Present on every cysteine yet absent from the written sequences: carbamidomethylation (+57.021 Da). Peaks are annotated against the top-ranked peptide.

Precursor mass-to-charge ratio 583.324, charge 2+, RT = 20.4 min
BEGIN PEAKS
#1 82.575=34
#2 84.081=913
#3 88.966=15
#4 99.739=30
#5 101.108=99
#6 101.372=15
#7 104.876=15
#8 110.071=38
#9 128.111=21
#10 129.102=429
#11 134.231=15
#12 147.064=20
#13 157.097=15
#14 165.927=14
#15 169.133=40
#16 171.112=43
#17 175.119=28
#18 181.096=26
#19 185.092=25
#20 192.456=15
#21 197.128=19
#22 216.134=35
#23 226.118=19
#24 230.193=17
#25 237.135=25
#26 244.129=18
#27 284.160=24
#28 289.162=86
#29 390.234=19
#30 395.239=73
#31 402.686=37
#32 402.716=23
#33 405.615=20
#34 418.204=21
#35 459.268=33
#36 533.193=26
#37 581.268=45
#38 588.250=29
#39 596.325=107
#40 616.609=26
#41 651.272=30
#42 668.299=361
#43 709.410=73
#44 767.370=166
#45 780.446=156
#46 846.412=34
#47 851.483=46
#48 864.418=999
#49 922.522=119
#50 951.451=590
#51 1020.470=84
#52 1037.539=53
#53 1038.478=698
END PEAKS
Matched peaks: 84.08 [imm(K-NH3)]; 780.45 [y7]; 922.52 [y9]; 596.33 [y5]; 101.11 [a1]; 709.41 [y6]; 1037.54 [y10]; 851.48 [y8]; 110.07 [imm(H)]; 216.13 [a2]; 459.27 [y4]; 175.12 [y1]; 226.12 [b2-H2O]; 244.13 [b2]
Rank 1: KDAAAIHNAVR, probable
Modified residues: none | Matched intensity: 29% | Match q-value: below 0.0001 | Protein match: NADH-ubiquinone oxidoreductase 75 kDa subunit, mitochondrial (A0A3Q0KEP5) | Residues: 529-539 | Protein's organism: Schistosoma mansoni | Neutral mass: 1164.633 Da | Order not fixed by the main ion series: N8-V10
Probable co-eluting peptide: KSSPVSYEGGR/2 at m/z 583.79, with 289.16 [y3]; 418.20 [y4]; 581.27 [y5]; 668.30 [y6]; 767.37 [y7]; 864.42 [y8]; 951.45 [y9]; 1038.48 [y10]

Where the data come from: The biological source of the sample is Schistosoma mansoni. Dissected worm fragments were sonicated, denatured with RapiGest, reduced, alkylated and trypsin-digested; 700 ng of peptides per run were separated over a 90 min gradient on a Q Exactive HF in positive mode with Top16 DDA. Sample details: material: esophageal fragment of adult worm; time: adult, 45 days after mouse infection. Protease used: trypsin. The peptides were measured on Q Exactive HF.